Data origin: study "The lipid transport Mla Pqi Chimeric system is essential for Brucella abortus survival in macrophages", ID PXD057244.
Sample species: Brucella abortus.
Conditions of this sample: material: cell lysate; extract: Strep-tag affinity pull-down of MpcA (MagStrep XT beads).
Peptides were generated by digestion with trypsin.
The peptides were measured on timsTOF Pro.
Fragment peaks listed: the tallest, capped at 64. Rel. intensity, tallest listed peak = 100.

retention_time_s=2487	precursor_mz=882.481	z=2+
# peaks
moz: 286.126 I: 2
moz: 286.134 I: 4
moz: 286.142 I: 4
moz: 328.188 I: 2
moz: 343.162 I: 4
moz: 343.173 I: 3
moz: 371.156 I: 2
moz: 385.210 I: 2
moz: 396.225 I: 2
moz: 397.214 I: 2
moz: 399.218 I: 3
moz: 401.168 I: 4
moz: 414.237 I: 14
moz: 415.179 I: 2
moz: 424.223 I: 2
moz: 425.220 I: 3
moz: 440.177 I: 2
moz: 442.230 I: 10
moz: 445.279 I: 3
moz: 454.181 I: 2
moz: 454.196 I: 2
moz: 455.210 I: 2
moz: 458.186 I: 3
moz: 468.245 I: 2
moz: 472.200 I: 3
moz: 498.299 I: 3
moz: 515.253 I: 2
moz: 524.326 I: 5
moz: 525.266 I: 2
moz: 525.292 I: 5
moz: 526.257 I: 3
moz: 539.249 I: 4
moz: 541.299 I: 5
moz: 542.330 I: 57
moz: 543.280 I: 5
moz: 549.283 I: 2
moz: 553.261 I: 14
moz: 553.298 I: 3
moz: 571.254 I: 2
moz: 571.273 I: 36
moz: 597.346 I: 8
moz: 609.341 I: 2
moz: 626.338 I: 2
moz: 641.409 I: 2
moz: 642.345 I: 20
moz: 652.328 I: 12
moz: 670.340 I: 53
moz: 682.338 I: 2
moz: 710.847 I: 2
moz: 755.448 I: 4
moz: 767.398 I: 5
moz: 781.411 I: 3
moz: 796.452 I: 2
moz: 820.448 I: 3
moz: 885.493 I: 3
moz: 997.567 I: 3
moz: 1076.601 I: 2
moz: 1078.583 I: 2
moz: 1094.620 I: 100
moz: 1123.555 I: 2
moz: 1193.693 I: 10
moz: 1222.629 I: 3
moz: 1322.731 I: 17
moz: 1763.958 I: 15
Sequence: GDLGVEVPLENVPGIQK (firm, 99%)
Mods: none
Formula: C78H130N20O26
Monoisotopic mass: 1762.9465 Da
Backbone bonds with an ion: 11 of 16
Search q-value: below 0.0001
Protein's organism: Brucella abortus
Observed mass: 1762.947 Da
Stretches of unproven order: G1-D2, L9-E10, G14-K17
Peaks accounted for: 445.279: y4, 542.330: y5, 641.409: y6, 755.448: y7, 997.567: y9, 1094.620: y10, 1193.693: y11, 597.346: y11²⁺, 1322.731: y12, 796.452: y15²⁺, 286.142: b3, 343.162: b4, 442.230: b5, 571.273: b6, 670.340: b7, 767.398: b8, 1123.555: b11, 1222.629: b12, 1076.601: y10-H2O, 424.223: b5-H2O, 553.261: b6-H2O, 652.328: b7-H2O, 414.237: a5, 543.280: a6, 642.345: a7, 1763.958: parent, 328.188: internal VEV, 385.210: internal DLGV, 396.225: internal PGIQ, 553.298: internal PLENV